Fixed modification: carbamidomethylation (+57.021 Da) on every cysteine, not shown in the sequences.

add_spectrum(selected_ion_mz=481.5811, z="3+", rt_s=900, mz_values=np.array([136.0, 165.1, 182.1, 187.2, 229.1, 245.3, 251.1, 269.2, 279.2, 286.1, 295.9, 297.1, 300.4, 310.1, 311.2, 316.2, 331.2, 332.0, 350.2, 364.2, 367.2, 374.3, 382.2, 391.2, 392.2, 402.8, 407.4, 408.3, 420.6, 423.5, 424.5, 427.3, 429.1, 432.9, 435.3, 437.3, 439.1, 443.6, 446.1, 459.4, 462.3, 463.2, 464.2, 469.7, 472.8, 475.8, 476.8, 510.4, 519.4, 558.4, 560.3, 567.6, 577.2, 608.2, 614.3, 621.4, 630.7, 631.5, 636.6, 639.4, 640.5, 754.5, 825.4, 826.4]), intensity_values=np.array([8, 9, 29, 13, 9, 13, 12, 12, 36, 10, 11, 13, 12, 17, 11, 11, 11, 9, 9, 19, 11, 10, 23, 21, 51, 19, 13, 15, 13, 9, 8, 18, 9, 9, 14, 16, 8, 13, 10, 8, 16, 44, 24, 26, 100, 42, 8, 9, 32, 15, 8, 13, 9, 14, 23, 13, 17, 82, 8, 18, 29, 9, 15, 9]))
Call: RSFKVADEAEKY
Probability correct: 99%
Other contenders: none
Modifications: none
Formula: C64H99N17O21
Backbone bonds with an ion: 8 of 11
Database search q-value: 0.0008
Measured neutral mass: 1441.721 Da
Order not shown by the fragments: R1-F3, A9-E10
What each peak is: 182.1 -> y1, 391.2 -> b3, 402.8 -> b7^2, 463.2 -> y8^2, 475.8 -> precursor-H2O^3, 510.4 -> y4, 519.4 -> b4, 567.6 -> b10^2, 621.4 -> y5-H2O, 631.5 -> b11^2, 639.4 -> y5, 754.5 -> y6, 825.4 -> y7, 826.4 -> y7 M+1

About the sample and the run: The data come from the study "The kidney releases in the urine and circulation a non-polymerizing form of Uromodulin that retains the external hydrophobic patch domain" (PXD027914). Sample origin: Homo sapiens. The sample: method: Orbitrap Fusion Lumos, chymotrypsin digest, CID. Digestion of the proteins employed chymotrypsin. Spectra were acquired by CID fragmentation. Fragment m/z values are accurate only to about 0.5.